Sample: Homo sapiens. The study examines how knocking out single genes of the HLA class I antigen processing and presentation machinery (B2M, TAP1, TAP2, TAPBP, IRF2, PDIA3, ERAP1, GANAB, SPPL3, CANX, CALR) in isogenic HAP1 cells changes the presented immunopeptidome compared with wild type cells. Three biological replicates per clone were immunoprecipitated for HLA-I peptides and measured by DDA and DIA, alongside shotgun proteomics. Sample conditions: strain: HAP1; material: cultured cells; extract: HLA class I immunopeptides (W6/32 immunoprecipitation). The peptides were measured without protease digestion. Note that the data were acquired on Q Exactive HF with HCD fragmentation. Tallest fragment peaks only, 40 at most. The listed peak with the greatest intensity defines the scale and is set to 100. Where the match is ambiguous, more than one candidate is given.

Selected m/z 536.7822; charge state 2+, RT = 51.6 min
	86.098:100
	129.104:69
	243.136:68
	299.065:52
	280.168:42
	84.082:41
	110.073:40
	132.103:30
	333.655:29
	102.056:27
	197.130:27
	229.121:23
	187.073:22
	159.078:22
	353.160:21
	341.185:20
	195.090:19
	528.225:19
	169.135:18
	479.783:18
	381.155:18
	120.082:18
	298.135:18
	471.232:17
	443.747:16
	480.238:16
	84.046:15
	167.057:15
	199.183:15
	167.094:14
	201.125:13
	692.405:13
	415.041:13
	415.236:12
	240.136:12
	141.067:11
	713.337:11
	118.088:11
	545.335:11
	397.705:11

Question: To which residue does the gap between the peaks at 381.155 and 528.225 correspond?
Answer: The observed gap, 147.070, agrees with the residue mass of phenylalanine (F), 147.068.

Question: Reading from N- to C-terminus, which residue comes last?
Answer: Leucine or isoleucine [L/I].

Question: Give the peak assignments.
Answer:
mz,ion
132.103,y1
545.335,y5
692.405,y6
415.236,y7 2+
443.747,y8 2+
187.073,b2
381.155,b4
528.225,b5
713.337,b7
471.232,b9 2+
243.136,y2-H2O
397.705,b8-H2O 2+
159.078,a2
353.160,a4
167.094,internal GH-CO
195.090,internal GH
201.125,internal VE-CO
229.121,internal VE
84.046,imm E-H2O
84.082,imm K-NH3
86.098,imm L/I
102.056,imm E
110.073,imm H
120.082,imm F

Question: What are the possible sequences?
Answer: GEGHFGKVEL
Est. probability: 0.99

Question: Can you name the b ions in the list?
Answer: b2, b4, b5, b7 and b9.

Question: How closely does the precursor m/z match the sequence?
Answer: m/z (calc) = 536.7747; error = +13.9 ppm.

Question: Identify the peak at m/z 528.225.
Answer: At m/z 528.225: b5, corresponding to the first 5 residues (GEGHF), charge 1+.